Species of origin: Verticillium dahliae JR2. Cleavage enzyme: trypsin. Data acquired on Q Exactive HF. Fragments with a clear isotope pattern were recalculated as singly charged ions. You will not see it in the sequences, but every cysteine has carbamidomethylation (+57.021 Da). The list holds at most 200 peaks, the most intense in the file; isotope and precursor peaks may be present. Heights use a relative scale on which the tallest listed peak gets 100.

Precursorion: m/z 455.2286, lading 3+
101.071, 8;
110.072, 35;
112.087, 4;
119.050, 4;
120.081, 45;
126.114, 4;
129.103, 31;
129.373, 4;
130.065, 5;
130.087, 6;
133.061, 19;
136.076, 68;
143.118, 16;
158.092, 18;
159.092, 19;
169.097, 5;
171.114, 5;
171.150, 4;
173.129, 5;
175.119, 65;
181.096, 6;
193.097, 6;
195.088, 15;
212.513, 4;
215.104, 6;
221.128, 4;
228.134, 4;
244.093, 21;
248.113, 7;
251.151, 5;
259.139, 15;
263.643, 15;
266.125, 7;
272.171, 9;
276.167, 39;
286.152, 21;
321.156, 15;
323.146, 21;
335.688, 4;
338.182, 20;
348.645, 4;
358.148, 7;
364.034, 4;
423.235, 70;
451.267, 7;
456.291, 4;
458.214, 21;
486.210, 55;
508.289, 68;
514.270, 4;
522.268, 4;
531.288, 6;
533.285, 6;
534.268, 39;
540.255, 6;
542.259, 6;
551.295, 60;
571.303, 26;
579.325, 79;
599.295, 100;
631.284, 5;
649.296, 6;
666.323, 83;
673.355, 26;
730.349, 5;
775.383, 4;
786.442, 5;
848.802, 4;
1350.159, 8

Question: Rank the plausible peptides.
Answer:
1) GAHGYLVDQFTR, probability 0.99

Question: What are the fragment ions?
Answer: 175.119 = y(1); 276.167 = y(2); 423.235 = y(3); 551.295 = y(4); 666.323 = y(5); 266.125 = b(3); 323.146 = b(4); 486.210 = b(5); 599.295 = b(6); 158.092 = y(1)-17; 259.139 = y(2)-17; 533.285 = y(4)-18; 534.268 = y(4)-17; 649.296 = y(5)-17; 248.113 = b(3)-18; 101.071 = a(2); 458.214 = a(5); 571.303 = a(6); 195.088 = internal HG; 215.104 = internal VD; 244.093 = internal DQ; 110.072 = immonium H; 112.087 = immonium R-17; 120.081 = immonium F; 136.076 = immonium Y

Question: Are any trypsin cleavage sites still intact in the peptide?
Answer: No site was missed.